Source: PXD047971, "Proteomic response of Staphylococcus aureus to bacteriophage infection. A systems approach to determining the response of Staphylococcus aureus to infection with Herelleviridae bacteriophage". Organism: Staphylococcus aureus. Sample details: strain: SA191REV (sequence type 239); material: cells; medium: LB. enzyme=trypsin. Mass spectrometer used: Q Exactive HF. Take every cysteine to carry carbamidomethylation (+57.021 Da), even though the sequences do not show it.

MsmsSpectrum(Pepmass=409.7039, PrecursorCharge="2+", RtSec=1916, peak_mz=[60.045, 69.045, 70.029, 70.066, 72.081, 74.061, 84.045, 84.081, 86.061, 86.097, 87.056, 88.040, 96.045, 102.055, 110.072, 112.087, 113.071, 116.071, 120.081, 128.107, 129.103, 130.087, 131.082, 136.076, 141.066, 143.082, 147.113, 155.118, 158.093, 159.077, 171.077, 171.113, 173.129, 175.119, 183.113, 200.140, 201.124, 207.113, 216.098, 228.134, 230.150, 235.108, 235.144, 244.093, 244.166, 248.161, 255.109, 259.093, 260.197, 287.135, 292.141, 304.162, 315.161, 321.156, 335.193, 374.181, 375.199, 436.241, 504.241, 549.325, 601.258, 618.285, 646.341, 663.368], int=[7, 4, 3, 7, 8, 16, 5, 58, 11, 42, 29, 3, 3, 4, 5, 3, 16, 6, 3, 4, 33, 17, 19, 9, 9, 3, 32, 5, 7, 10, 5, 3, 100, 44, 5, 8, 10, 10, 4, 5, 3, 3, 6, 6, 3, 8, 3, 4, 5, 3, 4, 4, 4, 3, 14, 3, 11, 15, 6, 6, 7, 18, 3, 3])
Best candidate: SLNEAER
Confidence: very strong, 99%
Other possibilities: none close
Mods: none; Molecular formula: C32H55N11O14; Mass error: +0.3 ppm; Taxon: Staphylococcus aureus; Residues the ladder does not order: S1-L2
Matched peaks:
60.045 → a1
84.045 → immonium E-H2O
86.097 → immonium L/I
87.056 → immonium N
102.055 → immonium E
112.087 → immonium R-NH3
158.093 → y1-NH3
173.129 → a2
175.119 → y1
183.113 → b2-H2O
201.124 → b2
287.135 → y2-NH3
304.162 → y2
375.199 → y3
504.241 → y4
601.258 → y5-NH3
618.285 → y5